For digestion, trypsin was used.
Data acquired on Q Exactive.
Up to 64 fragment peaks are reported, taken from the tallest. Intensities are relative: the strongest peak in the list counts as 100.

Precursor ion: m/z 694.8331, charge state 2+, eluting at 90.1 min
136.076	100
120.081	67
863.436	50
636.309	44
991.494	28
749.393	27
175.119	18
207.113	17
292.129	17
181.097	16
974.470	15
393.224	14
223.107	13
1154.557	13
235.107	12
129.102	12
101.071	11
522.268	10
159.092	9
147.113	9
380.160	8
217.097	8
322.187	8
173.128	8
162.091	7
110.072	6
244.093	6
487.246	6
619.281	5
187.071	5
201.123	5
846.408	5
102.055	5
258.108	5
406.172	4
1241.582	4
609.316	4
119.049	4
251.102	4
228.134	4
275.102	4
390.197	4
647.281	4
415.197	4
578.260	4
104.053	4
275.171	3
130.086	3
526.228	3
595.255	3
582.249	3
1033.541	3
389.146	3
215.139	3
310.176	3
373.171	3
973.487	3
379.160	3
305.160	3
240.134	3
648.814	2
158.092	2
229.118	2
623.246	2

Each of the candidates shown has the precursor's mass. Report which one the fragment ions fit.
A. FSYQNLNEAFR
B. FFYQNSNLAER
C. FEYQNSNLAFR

Selected: A, FSYQNLNEAFR.

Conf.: very strong
Labelled peaks: 175.119 = y(1), 322.187 = y(2), 393.224 = y(3), 522.268 = y(4), 636.309 = y(5), 749.393 = y(6), 863.436 = y(7), 991.494 = y(8), 1154.557 = y(9), 1241.582 = y(10), 235.107 = b(2), 526.228 = b(4), 158.092 = y(1)-NH3, 305.160 = y(2)-NH3, 619.281 = y(5)-NH3, 846.408 = y(7)-NH3, 973.487 = y(8)-H2O, 974.470 = y(8)-NH3, 487.246 = y(8)-H2O++, 217.097 = b(2)-H2O, 380.160 = b(3)-H2O, 623.246 = b(5)-NH3, 207.113 = a(2), 223.107 = int(SY-CO), 228.134 = int(NL), 244.093 = int(NE), 251.102 = int(SY), 292.129 = int(YQ), 379.160 = int(SYQ), 406.172 = int(YQN), 101.071 = imm(Q), 102.055 = imm(E), 120.081 = imm(F), 136.076 = imm(Y)